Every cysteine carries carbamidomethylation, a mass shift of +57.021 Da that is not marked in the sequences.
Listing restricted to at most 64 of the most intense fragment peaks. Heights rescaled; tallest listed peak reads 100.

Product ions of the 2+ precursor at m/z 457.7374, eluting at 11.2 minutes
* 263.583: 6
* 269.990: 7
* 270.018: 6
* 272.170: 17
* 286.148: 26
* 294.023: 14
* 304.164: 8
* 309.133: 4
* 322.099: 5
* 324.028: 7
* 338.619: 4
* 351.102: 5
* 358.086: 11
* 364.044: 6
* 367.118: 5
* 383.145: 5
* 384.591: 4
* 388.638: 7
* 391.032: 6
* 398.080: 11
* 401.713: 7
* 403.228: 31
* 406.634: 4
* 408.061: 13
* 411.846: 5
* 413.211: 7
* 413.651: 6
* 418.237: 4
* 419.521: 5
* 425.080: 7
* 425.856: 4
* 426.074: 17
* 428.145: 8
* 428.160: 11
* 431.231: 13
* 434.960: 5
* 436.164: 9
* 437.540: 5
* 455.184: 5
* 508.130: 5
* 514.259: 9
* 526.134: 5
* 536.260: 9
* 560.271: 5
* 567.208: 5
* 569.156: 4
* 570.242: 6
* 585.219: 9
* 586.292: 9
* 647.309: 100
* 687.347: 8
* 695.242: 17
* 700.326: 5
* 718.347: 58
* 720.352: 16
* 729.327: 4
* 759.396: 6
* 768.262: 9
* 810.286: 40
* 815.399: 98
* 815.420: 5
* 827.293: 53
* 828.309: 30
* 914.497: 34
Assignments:
286.148	y3-NH3
431.231	y4
560.271	y5
647.309	y6
700.326	y7-H2O
718.347	y7
815.399	y8
Sequences that fit:
#1 VPASEQGAR: 99%
Calculated monoisotopic mass: 913.4617 Da
Error: -1.6 ppm
Share of listed intensity explained: 35%
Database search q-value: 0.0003
Precursor neutral mass: 913.460 Da

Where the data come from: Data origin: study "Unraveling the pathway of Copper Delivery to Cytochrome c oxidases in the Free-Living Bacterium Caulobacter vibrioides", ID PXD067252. Species: Caulobacter vibrioides NA1000. The sample: strain: NA1000; material: whole cells. The protease used was trypsin. The mass spectrometer was timsTOF Pro.